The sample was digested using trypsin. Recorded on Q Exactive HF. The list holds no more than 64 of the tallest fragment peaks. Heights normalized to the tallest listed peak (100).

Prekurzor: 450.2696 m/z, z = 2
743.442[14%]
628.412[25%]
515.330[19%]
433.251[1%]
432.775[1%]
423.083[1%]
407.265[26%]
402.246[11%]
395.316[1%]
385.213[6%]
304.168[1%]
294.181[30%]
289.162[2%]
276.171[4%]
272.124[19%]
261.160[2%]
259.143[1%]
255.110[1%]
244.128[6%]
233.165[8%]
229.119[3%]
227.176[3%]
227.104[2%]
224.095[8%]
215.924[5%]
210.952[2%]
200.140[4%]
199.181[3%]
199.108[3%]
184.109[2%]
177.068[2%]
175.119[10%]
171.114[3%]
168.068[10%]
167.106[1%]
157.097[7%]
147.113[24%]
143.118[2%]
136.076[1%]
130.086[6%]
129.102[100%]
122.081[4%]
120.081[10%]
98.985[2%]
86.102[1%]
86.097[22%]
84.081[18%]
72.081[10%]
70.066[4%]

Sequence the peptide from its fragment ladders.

A neutral mass of 898.525 Da follows from the precursor at m/z 450.2696 with charge 2+.

y series (read from the C-terminus; start 19.018, water plus a proton):
y1 175.119: +156.101 = R
y2 289.162: +114.043 = N
y3 402.246: +113.084 = L/I
y4 515.330: +113.084 = L/I
y5 628.412: +113.082 = L/I
y6 743.442: +115.030 = D
Delta mass, final y ion to intact peptide (MH+): 156.09 = V with the terminal +57.02

We read the b series from the N-terminus, starting from a proton (1.007):
b1 157.097: +156.090 = V with the terminal +57.02
b2 272.124: +115.027 = D

We match the spectrum to [+57.0215]-VDIILNR, calculated mass 898.524 Da. Note that the steps do not separate L from I.

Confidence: good, 85%
Peak labels: 72.081 imm(V) | 86.097 imm(L/I) | 129.102 a1 | 157.097 b1 | 175.119 y1 | 199.181 internal II-CO | 227.176 internal II | 229.119 internal DI | 244.128 a2 | 272.124 b2 | 289.162 y2 | 402.246 y3 | 515.330 y4 | 628.412 y5 | 743.442 y6